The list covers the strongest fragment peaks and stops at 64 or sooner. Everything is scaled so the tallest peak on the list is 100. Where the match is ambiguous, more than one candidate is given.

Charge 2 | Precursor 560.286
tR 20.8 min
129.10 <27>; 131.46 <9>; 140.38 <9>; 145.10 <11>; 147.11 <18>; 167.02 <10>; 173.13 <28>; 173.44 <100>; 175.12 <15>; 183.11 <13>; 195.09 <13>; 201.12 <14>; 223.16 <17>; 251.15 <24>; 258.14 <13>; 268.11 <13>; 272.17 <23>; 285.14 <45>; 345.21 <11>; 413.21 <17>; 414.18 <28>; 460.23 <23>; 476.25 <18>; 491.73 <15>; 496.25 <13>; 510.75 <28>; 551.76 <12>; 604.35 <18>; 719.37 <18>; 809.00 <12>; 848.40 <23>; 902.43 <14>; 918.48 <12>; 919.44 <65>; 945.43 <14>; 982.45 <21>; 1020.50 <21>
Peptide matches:
1. VTAEDKGTGNK | secure
Monoisotopic mass: 1118.5568 Da
Intensity explained: 43%
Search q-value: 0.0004
Protein's organism: Mus musculus
Neutral mass: 1118.557 Da
Fragment assignments:
147.11 y1 +K
476.25 y5
604.35 y6 +K
719.37 y7 +D
848.40 y8 +E
919.44 y9 +A
460.23 y9^2+
1020.50 y10 +T
510.75 y10^2+
201.12 b2 +VT
129.10 y1-H2O
902.43 y9-NH3
183.11 b2-H2O
173.13 a2
551.76 p-NH3^2+

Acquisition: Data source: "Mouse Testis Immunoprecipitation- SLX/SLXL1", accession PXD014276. The sample was taken from Mus musculus. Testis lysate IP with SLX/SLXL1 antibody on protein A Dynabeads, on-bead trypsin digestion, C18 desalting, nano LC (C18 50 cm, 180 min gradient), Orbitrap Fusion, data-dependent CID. Sample conditions: material: testis lysate; treatment: SLX/SLXL1 antibody immunoprecipitation. Digestion protease: trypsin. Ion dissociation was performed by HCD.